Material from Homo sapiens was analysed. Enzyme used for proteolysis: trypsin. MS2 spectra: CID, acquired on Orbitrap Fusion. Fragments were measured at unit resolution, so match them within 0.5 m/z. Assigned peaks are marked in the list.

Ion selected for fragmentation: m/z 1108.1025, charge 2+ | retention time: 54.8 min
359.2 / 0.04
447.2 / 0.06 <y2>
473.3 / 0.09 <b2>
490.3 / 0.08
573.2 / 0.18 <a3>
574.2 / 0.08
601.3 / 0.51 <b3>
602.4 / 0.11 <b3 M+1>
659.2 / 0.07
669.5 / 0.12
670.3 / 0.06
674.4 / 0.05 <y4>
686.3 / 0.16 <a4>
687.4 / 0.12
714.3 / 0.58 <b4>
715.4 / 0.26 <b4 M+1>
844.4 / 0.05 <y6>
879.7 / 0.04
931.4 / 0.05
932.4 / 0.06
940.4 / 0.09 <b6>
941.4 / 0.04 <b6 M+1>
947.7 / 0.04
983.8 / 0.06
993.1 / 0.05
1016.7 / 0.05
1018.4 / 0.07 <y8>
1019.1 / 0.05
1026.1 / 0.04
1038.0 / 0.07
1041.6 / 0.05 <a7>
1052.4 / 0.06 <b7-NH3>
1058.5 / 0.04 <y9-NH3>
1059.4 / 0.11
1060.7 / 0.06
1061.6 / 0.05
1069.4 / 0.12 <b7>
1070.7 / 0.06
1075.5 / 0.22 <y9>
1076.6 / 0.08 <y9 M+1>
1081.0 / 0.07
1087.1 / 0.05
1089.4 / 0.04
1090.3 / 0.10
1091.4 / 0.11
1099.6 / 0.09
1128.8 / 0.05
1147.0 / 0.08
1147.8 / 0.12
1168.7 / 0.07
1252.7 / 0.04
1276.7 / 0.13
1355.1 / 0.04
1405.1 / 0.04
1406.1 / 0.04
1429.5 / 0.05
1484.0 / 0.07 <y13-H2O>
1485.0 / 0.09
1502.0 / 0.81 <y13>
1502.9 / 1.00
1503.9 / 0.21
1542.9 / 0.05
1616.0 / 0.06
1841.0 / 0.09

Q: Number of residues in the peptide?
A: Peptide length = 17 residues.

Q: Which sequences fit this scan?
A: (tmt)-ENQIPEEAGSSGLGK(ac)AK(tmt) [secure, 99%]

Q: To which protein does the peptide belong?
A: PCNA-associated factor (PCLAF, Q15004), residues 79 to 95.

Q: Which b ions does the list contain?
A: b2, b3, b4, b6 and b7.